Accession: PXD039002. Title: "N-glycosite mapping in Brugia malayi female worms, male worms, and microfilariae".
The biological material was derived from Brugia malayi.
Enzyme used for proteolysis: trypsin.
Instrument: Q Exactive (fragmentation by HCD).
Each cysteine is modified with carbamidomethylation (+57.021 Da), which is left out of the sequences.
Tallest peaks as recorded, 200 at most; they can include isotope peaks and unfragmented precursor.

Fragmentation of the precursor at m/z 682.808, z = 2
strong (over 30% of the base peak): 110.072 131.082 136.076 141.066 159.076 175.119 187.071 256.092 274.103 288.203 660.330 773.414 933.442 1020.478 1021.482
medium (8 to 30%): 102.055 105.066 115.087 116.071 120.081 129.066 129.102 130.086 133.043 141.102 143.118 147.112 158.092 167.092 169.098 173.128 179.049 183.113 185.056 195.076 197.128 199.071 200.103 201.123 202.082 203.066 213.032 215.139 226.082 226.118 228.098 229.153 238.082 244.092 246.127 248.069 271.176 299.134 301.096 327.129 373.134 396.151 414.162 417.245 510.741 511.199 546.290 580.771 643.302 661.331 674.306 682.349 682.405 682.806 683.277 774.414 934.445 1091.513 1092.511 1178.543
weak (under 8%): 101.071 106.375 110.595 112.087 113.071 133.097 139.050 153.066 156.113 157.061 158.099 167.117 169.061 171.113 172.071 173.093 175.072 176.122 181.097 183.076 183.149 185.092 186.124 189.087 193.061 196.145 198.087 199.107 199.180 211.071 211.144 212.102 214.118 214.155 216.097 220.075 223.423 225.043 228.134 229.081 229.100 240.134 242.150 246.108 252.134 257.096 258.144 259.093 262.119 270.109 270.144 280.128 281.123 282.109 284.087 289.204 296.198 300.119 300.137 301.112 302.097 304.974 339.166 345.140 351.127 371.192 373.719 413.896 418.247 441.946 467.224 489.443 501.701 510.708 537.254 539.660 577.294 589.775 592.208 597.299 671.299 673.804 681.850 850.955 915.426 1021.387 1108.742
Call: ADSASCINEEIR
Reliability: 99%
Other contenders: none
Chemical formula: C53H89N17O23S
Intensity explained: 52%
Backbone bonds with an ion: 10 of 11
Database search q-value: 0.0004
Precursor neutral mass: 1363.601 Da
Residues the ladder does not order: A1-D2
Assigned peaks:
- 175.12: y1
- 288.20: y2
- 417.25: y3
- 546.29: y4
- 660.33: y5
- 773.41: y6
- 933.44: y7
- 467.22: y7++
- 1020.48: y8
- 510.74: y8++
- 1091.51: y9
- 1178.54: y10
- 589.78: y10++
- 187.07: b2
- 274.10: b3
- 345.14: b4
- 592.21: b6
- 158.09: y1-NH3
- 271.18: y2-NH3
- 643.30: y5-NH3
- 915.43: y7-H2O
- 537.25: y9-H2O++
- 580.77: y10-H2O++
- 169.06: b2-H2O
- 256.09: b3-H2O
- 327.13: b4-H2O
- 414.16: b5-H2O
- 159.08: a2
- 246.11: a3
- 673.80: precursor-H2O++
- 682.81: precursor++
- 175.07: internal DS-CO
- 185.06: internal DS-H2O
- 203.07: internal DS
- 216.10: internal NE-CO
- 220.08: internal SC-CO
- 226.08: internal NE-H2O
- 228.13: internal IN
- 244.09: internal NE
- 248.07: internal SC
- 259.09: internal EE
- 373.13: internal NEE
- 102.06: E immonium
- 112.09: R-NH3 immonium
- 133.04: C(cam) immonium
- 176.12: y1 isotope
- 257.10: b3-H2O isotope
- 289.20: y2 isotope
- 418.25: y3 isotope
- 661.33: y5 isotope
- 774.41: y6 isotope
- 934.45: y7 isotope
- 1021.48: y8 isotope
- 1092.51: y9 isotope